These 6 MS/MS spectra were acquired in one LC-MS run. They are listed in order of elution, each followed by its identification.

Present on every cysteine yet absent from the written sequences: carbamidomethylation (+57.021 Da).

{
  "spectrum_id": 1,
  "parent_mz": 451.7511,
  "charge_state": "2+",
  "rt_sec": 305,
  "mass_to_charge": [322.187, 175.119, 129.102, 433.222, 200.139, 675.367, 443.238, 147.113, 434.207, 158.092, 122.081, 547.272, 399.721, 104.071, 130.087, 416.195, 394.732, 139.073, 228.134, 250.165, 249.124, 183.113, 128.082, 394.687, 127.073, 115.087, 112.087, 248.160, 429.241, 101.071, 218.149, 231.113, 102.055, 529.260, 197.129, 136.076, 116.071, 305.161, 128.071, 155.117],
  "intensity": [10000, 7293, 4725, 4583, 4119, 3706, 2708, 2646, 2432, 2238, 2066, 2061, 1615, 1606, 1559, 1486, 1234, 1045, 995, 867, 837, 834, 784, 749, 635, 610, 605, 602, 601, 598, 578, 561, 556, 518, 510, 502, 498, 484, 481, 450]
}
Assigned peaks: y1-H2O 129.102; a2 200.139; y6 675.367; parent-NH3++ 443.238; y1 147.113; y5 547.272; y1-NH3 130.087; y7++ 394.732; b2 228.134; y2 218.149; immonium E 102.055; y5-H2O 529.260
Candidates, best first:
1) NLKEEAAK | very high, 99%
Precursor error: +0.8 ppm; Measured neutral mass: 901.488 Da; Residues the ladder does not order: E4-A6

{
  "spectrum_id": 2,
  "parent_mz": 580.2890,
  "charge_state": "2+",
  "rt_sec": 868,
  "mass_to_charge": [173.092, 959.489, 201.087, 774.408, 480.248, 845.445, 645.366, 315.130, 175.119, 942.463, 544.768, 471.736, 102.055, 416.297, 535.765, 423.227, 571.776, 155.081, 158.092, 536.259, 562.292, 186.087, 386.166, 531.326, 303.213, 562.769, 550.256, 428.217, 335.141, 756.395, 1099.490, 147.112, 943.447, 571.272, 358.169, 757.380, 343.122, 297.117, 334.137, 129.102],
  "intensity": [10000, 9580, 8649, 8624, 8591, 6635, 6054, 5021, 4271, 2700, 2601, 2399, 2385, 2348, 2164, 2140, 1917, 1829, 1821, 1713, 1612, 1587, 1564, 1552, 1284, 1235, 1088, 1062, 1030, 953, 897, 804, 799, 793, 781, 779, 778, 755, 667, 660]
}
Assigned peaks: a2 173.092; y8 959.489; b2 201.087; y6 774.408; y8++ 480.248; y7 845.445; y5 645.366; b3 315.130; y1 175.119; y8-NH3 942.463; y9++ 544.768; y8-NH3++ 471.736; immonium E 102.055; y3 416.297; y9-H2O++ 535.765; y7++ 423.227; parent-NH3++ 571.776; y1-NH3 158.092; y9-NH3++ 536.259; internal-NA 186.087; b4 386.166; y4 531.326; y2 303.213; y6-H2O 756.395; a4 358.169; y6-NH3 757.380; b3-H2O 297.117
Candidates, best first:
1) AENAENDLKR | very high, 99%
Precursor error: +0.5 ppm; From protein: Uncharacterized protein (AXG93_1478s1080, A0A176VNK7); Measured neutral mass: 1158.563 Da; Residues the ladder does not order: none

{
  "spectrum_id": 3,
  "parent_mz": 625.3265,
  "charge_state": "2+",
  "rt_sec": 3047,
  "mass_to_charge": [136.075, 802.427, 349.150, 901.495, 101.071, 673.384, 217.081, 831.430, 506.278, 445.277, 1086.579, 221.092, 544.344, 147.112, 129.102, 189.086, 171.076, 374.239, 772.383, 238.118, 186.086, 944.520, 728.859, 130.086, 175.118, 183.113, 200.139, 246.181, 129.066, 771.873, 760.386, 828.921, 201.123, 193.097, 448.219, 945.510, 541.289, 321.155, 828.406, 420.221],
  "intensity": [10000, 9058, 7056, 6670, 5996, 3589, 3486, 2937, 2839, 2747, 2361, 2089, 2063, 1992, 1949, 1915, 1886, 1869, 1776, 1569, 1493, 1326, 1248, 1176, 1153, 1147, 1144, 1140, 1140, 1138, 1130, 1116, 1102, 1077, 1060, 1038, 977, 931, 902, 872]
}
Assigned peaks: immonium Y 136.075; y8 802.427; b3 349.150; y9 901.495; immonium Q 101.071; y7 673.384; y10-H2O++ 506.278; y5 445.277; y11 1086.579; b2 221.092; y6 544.344; y1 147.112; y1-H2O 129.102; y4 374.239; internal-GQ 186.086; y1-NH3 130.086; y2 246.181; internal-AG 129.066; a2 193.097; b4 448.219; a3 321.155; a4 420.221
Candidates, best first:
1) YGQVEEVAGAVK | very high, 99%
Precursor error: +2.7 ppm; From protein: 3-oxoacyl-[acyl-carrier-protein] reductase (AXG93_1593s1770, A0A176WM52); Measured neutral mass: 1248.638 Da; Residues the ladder does not order: G9-A10

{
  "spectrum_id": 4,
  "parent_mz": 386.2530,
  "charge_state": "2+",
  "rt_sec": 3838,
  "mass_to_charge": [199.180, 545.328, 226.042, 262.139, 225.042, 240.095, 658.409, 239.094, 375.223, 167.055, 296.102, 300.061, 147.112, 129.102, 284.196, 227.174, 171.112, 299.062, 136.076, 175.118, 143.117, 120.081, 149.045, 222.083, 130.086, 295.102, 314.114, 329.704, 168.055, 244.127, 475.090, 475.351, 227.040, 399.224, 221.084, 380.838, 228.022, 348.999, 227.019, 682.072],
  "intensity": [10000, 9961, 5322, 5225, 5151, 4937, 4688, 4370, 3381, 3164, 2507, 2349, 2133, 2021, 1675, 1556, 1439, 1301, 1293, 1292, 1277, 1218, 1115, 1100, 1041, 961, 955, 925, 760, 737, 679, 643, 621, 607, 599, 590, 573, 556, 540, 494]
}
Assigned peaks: a2 199.180; y5 545.328; y2 262.139; y6 658.409; y3 375.223; y1 147.112; y1-H2O 129.102; b3 284.196; b2 227.174; internal-LG 171.112; internal-LG-CO 143.117; y1-NH3 130.086; y2-H2O 244.127; internal-GIID 399.224
Candidates, best first:
1) LLGIIDK | high, 95%
Precursor error: +1.6 ppm; From protein: Uncharacterized protein (AXG93_4009s1180, A0A176W2B1); Measured neutral mass: 770.491 Da; Residues the ladder does not order: none

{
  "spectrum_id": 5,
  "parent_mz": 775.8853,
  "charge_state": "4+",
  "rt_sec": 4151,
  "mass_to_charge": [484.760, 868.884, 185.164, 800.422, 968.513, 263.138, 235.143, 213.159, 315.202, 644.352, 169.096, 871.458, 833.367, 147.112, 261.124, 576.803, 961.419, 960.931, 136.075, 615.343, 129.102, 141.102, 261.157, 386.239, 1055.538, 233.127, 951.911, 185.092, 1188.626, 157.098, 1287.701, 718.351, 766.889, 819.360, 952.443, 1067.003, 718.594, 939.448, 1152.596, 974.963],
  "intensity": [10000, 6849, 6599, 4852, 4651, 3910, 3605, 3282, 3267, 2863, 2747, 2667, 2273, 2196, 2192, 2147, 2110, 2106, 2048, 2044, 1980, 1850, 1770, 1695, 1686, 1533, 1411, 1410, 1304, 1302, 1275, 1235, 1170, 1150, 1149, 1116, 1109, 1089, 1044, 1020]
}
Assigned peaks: y10++ 484.760; a2 185.164; y8 800.422; y10 968.513; b2 213.159; y3 315.202; internal-AP 169.096; y9 871.458; y1 147.112; internal-PY 261.124; y12++ 576.803; immonium Y 136.075; y6 615.343; y1-H2O 129.102; internal-AP-CO 141.102; y4 386.239; y11 1055.538; internal-PY-CO 233.127; internal-PS 185.092; internal-PS-CO 157.098; b19++ 1067.003; b16++ 939.448; y12 1152.596; b17++ 974.963
Candidates, best first:
1) LVPYLSKEEDKDMDVDAPSPAGQTQAPAK | high, 90%
Precursor error: +1.6 ppm; From protein: PCI domain-containing protein (AXG93_4170s1120, A0A176VMY3); Measured neutral mass: 3099.512 Da; Residues the ladder does not order: L1-V2, P3-D16, G22-Q23, T24-Q25, P27-A28

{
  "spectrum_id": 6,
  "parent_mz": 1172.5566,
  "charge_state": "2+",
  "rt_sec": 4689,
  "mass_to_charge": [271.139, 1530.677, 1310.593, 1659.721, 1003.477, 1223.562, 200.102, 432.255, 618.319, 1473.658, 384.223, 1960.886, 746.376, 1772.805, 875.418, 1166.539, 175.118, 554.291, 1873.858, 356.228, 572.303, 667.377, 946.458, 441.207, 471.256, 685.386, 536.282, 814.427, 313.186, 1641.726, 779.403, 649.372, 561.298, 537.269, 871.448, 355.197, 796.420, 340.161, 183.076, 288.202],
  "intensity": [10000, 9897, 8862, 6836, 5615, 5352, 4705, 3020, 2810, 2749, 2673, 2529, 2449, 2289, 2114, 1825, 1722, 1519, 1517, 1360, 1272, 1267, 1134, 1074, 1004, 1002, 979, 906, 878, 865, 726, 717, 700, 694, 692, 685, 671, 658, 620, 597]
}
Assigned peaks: b3 271.139; y15 1530.677; y13 1310.593; y16 1659.721; y10 1003.477; y12 1223.562; b2 200.102; y4 432.255; y6 618.319; y14 1473.658; b4 384.223; y19 1960.886; y7 746.376; y17 1772.805; y8 875.418; y11 1166.539; y1 175.118; b6-H2O 554.291; y18 1873.858; a4 356.228; b6 572.303; b7-H2O 667.377; y9 946.458; b5 471.256; b7 685.386; b8 814.427; internal-QAL 313.186; y5 561.298; b9 871.448; b8-H2O 796.420; b2-NH3 183.076; y2 288.202
Candidates, best first:
1) AQALSTLEGYSGYGAEQGEGSLR | very high, 99%
Precursor error: +0.3 ppm; From protein: Aminotransferase class I/classII large domain-containing protein (AXG93_4472s1000, A0A176VK80); Measured neutral mass: 2343.099 Da; Residues the ladder does not order: A1-Q2, G20-S21

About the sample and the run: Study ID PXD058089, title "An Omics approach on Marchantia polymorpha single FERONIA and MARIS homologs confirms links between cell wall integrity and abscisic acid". Biological source: Marchantia polymorpha. Recorded for this sample: run type: fraction series; material: thallus with rhizoids; pooled conditions: Tak-1, Tak-2, Mpfer-1, Mpmri-1; extract: strong cation exchange fractionation; fraction: SCX fraction 6. Enzyme used for proteolysis: trypsin. Instrument: Q Exactive Plus; fragmentation: HCD.